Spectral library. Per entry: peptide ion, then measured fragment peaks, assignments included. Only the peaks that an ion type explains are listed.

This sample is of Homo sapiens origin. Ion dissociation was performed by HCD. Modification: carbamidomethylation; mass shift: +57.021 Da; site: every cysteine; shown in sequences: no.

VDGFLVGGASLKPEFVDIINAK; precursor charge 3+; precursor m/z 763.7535
120.081   33 (immonium F)
129.102   35 (y1-H2O)
147.112   17 (y1)
187.107   16 (a2)
201.123   6 (y2-NH3)
215.103   36 (b2)
218.150   13 (y2)
242.187   11 (int. LK)
261.162   6 (int. FL)
272.124   53 (b3)
273.122   13 (int. GGAS)
315.168   8 (y3-NH3)
318.182   13 (int. GFL)
320.126   28 (int. DGF)
332.193   21 (y3)
391.197   46 (a4)
419.195   24 (b4)
433.208   33 (int. DGFL)
445.279   9 (y4)
532.284   20 (b5)
558.370   10 (y5)
673.398   9 (y6)
772.465   6 (y7)
829.961   100 (y16^2+)
879.496   62 (y17^2+)
936.040   45 (y18^2+)
1145.623   80 (y10)
Probability correct: 0.99

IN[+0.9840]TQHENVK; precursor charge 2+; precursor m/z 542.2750
110.071   14 (immonium H)
129.102   34 (y1-H2O)
130.086   28 (y1-NH3)
147.113   43 (y1)
189.086   5 (int. N[+0.9840]T-CO)
199.071   5 (int. N[+0.9840]T-H2O)
201.123   25 (a2)
217.081   6 (int. N[+0.9840]T)
229.118   40 (b2)
230.114   15 (int. TQ)
246.181   13 (y2)
267.108   7 (int. HE)
312.155   6 (b3-H2O)
313.665   9 (y5^2+)
330.165   8 (b3)
360.224   24 (y3)
367.170   5 (int. TQH)
368.690   7 (y6-H2O^2+)
369.182   14 (y6-NH3^2+)
381.152   8 (int. HEN)
419.214   15 (y7-H2O^2+)
428.219   76 (y7^2+)
471.257   10 (y4-H2O)
476.727   22 (y8-H2O^2+)
480.219   13 (int. HENV)
482.200   5 (int. N[+0.9840]TQH)
485.732   87 (y8^2+)
489.267   34 (y4)
496.213   7 (int. TQHE)
533.270   27 (prec-H2O^2+)
567.287   7 (a5)
595.285   9 (b5)
626.325   100 (y5)
724.323   12 (b6)
736.373   8 (y6-H2O)
737.357   18 (y6-NH3)
754.382   18 (y6)
820.364   5 (b7-H2O)
838.370   23 (b7)
855.430   54 (y7)
937.433   17 (b8)
952.445   12 (y8-H2O)
953.430   13 (y8-NH3)
970.457   53 (y8)
Probability correct: 0.99